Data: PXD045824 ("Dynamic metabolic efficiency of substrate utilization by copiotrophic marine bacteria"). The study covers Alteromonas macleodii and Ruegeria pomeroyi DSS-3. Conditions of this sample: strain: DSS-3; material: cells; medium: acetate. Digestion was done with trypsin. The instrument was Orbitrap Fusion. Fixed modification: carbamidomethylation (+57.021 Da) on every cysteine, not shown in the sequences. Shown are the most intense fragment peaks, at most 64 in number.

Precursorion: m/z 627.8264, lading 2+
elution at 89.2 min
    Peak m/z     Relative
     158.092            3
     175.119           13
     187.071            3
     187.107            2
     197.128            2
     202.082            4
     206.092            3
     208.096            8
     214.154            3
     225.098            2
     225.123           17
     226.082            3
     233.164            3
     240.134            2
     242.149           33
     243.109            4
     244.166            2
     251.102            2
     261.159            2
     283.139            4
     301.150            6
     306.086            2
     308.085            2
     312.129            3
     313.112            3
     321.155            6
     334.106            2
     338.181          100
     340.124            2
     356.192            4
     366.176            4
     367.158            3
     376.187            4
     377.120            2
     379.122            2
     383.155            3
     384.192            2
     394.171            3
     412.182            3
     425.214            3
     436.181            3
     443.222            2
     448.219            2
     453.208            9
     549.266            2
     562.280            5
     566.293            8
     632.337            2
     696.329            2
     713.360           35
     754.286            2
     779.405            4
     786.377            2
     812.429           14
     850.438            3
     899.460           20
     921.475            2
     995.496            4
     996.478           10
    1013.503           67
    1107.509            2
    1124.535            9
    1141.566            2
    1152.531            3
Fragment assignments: 175.119: y1; 338.181: y2; 453.208: y3; 566.293: y4; 713.360: y5; 812.429: y6; 899.460: y7; 1013.503: y8; 1141.566: y9; 242.149: b2; 356.192: b3; 443.222: b4; 158.092: y1-NH3; 321.155: y2-NH3; 436.181: y3-NH3; 549.266: y4-NH3; 696.329: y5-NH3; 995.496: y8-H2O; 996.478: y8-NH3; 1124.535: y9-NH3; 562.280: y9-H2O++; 225.123: b2-NH3; 425.214: b4-H2O; 214.154: a2; 187.107: int. SV; 202.082: int. NS; 233.164: int. FL-CO; 243.109: int. QN; 261.159: int. FL; 283.139: int. NSV-H2O; 301.150: int. NSV; 376.187: int. FLD; 448.219: int. NSVF
Sequences that fit:
1. LQNSVFLDYR	confident, 99%
Mods: none | Elemental formula: C57H87N15O17 | Theoretical neutral mass: 1253.6404 Da | Precursor mass error: -1.7 ppm | Share of listed intensity explained: 83% | Cleavages seen: 9 of 9 | Organism: Ruegeria pomeroyi | Order not shown by the fragments: none